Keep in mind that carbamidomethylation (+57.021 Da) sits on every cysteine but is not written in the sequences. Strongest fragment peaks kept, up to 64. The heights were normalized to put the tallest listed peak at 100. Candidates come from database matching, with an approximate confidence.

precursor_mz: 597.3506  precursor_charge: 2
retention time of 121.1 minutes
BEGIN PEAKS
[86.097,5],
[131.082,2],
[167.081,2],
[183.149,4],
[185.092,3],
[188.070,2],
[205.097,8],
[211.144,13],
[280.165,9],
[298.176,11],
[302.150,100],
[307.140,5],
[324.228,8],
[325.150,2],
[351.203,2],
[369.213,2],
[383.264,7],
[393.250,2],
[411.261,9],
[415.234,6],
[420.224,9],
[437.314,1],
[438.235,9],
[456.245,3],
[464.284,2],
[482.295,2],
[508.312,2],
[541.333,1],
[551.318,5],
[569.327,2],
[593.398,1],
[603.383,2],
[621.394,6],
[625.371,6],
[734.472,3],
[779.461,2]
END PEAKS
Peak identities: y1 +W = 205.097, y2 +P = 302.150, y3 +L = 415.234, y5 +PL = 625.371, b5 = 456.245, b6 +I = 569.327, b8 +PL = 779.461, b4-H2O = 325.150, b5-H2O = 438.235, b6-H2O = 551.318, a2 = 131.082, a6 = 541.333, int PS-H2O = 167.081, int IP-CO = 183.149, int PS = 185.092, int IP = 211.144, int PSL-H2O = 280.165, int PSL = 298.176, int LIP = 324.228, int APSL = 369.213, int PSLI = 411.261, int LIPL = 437.314, int PSLIP = 508.312, int PSLIPL = 621.394, immonium L/I = 86.097
Putative peptide: SAPSLIPLLPW
Probability: 98%
Mods: none
Molecular formula: C59H92N12O14
Monoisotopic mass: 1192.6856 Da
Explained intensity: 85%
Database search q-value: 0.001
Taxon: Sordaria macrospora

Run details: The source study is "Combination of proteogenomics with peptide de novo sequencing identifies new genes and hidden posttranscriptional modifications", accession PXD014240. Species sampled: Sordaria macrospora. Sample conditions: strain: R19027 (wild type); genotype: wild type; genome: PRJNA391581; material: mycelium; time: 7 days; medium: BMM liquid medium; method: trypsin digestion, pH 8. The peptides come from proteins digested with trypsin.